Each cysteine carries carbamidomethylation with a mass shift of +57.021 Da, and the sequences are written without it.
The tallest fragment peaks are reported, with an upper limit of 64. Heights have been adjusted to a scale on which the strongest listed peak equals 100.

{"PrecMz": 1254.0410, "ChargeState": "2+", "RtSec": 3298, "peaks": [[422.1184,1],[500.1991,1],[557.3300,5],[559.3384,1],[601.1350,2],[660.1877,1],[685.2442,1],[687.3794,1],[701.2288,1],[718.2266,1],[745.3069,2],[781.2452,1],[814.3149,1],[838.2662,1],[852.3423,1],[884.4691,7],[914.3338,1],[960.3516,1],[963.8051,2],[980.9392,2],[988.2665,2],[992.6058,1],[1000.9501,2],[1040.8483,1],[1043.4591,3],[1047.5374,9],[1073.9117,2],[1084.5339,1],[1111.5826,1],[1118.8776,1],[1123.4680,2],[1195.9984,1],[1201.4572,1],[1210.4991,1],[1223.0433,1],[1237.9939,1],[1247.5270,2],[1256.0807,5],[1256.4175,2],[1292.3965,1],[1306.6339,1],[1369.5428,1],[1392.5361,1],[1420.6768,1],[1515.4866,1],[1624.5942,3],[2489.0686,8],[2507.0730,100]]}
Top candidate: VYCNM[Oxidation]ETGETCVYPTEAEIPK
How sure: fairly confident
Molecular formula: C106H163N25O39S3
Calculated monoisotopic mass: 2506.0702 Da
Precursor mass error: -1.1 ppm
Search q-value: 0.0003
Precursor neutral mass: 2506.067 Da
Peak assignments:
557.3300,y5
884.4691,y8
914.3338,b7
1047.5374,y9
1195.9984,y20-NH3^2+
1201.4572,b10
1306.6339,y11
2507.0730,parent

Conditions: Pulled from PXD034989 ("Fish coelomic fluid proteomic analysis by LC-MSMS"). Enzyme used for proteolysis: trypsin. MS/MS acquired on timsTOF Pro.